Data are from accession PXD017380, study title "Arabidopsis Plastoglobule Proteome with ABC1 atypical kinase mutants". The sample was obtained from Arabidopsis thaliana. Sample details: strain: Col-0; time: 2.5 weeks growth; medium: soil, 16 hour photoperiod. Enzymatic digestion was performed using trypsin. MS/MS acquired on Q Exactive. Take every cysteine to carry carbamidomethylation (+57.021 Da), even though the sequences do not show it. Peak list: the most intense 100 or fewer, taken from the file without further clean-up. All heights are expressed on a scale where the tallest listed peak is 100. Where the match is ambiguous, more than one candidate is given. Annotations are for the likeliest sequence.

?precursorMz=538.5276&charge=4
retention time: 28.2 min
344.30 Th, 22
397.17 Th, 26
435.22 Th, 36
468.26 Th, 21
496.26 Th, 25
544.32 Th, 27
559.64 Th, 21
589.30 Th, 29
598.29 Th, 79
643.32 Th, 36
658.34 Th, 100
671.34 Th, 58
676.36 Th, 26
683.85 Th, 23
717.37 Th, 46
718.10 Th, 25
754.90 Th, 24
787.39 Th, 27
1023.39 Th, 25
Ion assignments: 435.22: y4, 598.29: y5, 683.85: y12 2+, 754.90: y14 2+, 496.26: b5, 643.32: b6, 671.34: b13 2+, 468.26: a5
Peptide matches:
* SATHVFAASDRPTVIYSSNK [very likely, 90%]
Mods: none; Formula: C94H147N27O31; Monoisotopic mass: 2150.0756 Da; Error: +2.6 ppm; Backbone bonds with an ion: 6 of 19; Stretches of unproven order: S1-V5, S9-T13, V14-I15, S17-K20